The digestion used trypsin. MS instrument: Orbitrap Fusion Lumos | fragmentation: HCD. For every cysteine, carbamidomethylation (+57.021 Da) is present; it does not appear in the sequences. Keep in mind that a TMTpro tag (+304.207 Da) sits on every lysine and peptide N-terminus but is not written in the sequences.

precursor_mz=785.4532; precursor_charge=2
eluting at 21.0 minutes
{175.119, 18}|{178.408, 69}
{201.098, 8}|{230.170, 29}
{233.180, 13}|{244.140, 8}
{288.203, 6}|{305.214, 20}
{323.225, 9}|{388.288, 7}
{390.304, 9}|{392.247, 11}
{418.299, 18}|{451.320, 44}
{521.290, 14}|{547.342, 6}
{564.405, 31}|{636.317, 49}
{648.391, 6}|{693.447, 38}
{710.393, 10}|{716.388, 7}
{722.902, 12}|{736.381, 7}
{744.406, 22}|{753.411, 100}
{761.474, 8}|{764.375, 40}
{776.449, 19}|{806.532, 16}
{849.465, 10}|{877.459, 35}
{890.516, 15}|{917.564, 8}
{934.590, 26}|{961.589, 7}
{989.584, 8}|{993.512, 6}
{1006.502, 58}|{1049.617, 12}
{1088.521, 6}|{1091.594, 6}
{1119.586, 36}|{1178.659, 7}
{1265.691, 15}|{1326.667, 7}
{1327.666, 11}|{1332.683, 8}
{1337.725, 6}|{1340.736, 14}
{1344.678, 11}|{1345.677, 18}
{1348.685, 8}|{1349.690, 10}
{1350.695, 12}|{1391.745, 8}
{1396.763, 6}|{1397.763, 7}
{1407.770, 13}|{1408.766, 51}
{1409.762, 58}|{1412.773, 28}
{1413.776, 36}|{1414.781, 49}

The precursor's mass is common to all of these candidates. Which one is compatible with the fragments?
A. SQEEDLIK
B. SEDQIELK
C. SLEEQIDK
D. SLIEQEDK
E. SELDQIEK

Answer: B

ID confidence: high
Labelled peaks:
- cleaved tag, 305.214
- b1, 392.247
- y1, 451.320
- b2, 521.290
- y2, 564.405
- b3, 636.317
- y3, 693.447
- a4, 736.381
- b4, 764.375
- precursor-H2O++, 776.449
- y4, 806.532
- a5, 849.465
- b5, 877.459
- y5-NH3, 917.564
- y5, 934.590
- b6, 1006.502
- y6, 1049.617
- a7, 1091.594
- b7, 1119.586
- y7, 1178.659